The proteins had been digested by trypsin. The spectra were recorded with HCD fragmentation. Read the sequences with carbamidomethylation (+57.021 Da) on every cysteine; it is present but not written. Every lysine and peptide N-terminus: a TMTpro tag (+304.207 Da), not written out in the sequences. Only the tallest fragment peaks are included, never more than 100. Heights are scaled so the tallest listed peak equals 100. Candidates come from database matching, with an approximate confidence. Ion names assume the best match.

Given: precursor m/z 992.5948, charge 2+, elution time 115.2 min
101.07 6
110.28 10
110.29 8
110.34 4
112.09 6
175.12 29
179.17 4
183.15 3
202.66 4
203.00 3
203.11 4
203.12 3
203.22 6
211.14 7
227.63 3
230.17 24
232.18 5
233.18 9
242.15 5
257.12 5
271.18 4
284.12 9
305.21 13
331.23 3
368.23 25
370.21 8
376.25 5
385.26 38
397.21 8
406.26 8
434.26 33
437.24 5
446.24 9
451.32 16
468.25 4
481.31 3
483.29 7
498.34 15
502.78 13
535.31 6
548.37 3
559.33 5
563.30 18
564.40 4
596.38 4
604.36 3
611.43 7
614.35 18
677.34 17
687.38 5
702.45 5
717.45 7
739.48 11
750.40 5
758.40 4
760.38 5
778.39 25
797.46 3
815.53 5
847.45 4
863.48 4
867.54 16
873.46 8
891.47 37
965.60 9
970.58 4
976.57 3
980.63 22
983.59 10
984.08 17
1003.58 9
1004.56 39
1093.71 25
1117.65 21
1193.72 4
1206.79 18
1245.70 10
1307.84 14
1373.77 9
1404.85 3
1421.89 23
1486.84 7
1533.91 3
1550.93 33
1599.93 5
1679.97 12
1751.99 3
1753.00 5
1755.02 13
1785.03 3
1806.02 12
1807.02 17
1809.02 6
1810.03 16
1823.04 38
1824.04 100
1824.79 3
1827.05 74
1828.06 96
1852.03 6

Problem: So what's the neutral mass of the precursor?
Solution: Taking the proton mass 1.00728 off the m/z and then multiplying by 2 gives 1983.175 Da.

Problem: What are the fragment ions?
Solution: 175.12 -> y1, 385.26 -> y3, 498.34 -> y4, 611.43 -> y5, 739.48 -> y6, 867.54 -> y7, 980.63 -> y8, 1093.71 -> y9, 1206.79 -> y10, 1307.84 -> y11, 1421.89 -> y12, 1550.93 -> y13, 434.26 -> b1, 563.30 -> b2, 677.34 -> b3, 778.39 -> b4, 891.47 -> b5, 1004.56 -> b6, 1117.65 -> b7, 1245.70 -> b8, 1373.77 -> b9, 1486.84 -> b10, 1599.93 -> b11, 271.18 -> y2-17, 368.23 -> y3-17, 481.31 -> y4-17, 1404.85 -> y12-17, 1533.91 -> y13-17, 760.38 -> b4-18, 873.46 -> b5-18, 1679.97 -> b12-17, 406.26 -> a1, 535.31 -> a2, 750.40 -> a4, 863.48 -> a5, 983.59 -> precursor-18^2, 984.08 -> precursor-17^2, 183.15 -> LP-28 internal, 211.14 -> LP internal, 242.15 -> LQ internal, 257.12 -> QQ internal, 370.21 -> LQQ internal, 483.29 -> ILQQ internal, 101.07 -> Q immonium, 112.09 -> R-17 immonium, 305.21 -> whole tag

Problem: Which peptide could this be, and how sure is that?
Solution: EENTIILQQLLPLR (prob. 99%)

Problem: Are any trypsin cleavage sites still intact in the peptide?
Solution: There are none.

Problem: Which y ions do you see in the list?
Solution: y1, y3, y4, y5, y6, y7, y8, y9, y10, y11, y12 and y13.